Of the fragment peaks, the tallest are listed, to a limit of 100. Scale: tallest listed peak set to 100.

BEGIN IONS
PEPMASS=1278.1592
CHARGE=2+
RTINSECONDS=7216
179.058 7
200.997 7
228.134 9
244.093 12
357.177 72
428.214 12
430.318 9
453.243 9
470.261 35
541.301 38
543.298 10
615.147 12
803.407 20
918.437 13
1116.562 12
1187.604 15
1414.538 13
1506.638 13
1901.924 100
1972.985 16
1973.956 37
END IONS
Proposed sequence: INEILAPATAESSAAVVDC(+57.02)SAQLPK - 90%
Modified residues: carbamidomethylation on C19
Elemental formula: C109H183N29O39S
Precursor mass error: +3.5 ppm
Intensity explained: 61%
Cleavages seen: 8 of 24
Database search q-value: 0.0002
Organism: Bdellovibrio bacteriovorus
Observed mass: 2554.304 Da
Residues whose order the peaks leave open: I1-N2, L5-A6, P7-A14, C19-K25
Marked peaks:
m/z 228.134: b2
m/z 244.093: internal NE
m/z 357.177: b3
m/z 470.261: b4
m/z 803.407: y7
m/z 918.437: y8
m/z 1116.562: y10
m/z 1187.604: y11
m/z 1901.924: y19

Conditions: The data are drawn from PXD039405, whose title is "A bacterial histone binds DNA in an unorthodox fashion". Sample conditions: organism: Bdellovibrio bacteriovorus; material: cells; extract: whole cell extract; method: Q Exactive, HCD, 120 min gradient. Proteins were digested with trypsin. The peptide ions were fragmented by HCD.